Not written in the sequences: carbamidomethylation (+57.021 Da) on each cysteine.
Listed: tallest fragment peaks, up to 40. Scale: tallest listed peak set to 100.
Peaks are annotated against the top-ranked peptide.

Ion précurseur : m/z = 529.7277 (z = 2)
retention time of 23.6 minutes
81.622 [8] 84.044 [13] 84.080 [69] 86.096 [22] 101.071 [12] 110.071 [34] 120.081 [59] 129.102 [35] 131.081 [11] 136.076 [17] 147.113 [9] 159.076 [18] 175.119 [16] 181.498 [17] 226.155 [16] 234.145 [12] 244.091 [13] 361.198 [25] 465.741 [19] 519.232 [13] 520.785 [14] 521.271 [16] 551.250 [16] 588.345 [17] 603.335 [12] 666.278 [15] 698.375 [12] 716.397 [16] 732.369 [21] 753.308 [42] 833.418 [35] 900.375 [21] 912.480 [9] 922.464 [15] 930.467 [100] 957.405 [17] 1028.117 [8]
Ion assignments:
147.113 y1
234.145 y2
551.250 y5
666.278 y6
753.308 y7
900.375 y8
957.405 y9
159.076 b2
129.102 y1-H2O
131.081 a2
84.044 imm. E-H2O
84.080 imm. K-NH3
120.081 imm. F
Proposed peptide: TGFSDMGESK
Posterior probability: 0.99
Alternative assignments: none found
PTMs: none
Molecular formula: C43H67N11O18S
Mass error: +2.1 ppm
Explained intensity: 41%
Bond coverage: 7 of 9
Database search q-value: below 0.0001
Protein match: Transmembrane protein (TGME49_213610, S8F907)
Residues: 332-341
Species: Toxoplasma gondii
Precursor neutral mass: 1057.441 Da
Order not shown by the fragments: M6-E8

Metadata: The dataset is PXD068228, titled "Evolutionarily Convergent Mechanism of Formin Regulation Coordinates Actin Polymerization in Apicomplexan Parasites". Sample: Toxoplasma gondii ME49. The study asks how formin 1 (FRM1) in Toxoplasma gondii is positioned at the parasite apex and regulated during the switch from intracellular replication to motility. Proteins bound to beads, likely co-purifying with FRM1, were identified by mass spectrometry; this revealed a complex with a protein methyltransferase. Sample details: strain: ME49; extract: in-gel tryptic digest. Cleaved with trypsin. MS instrument: Orbitrap Eclipse.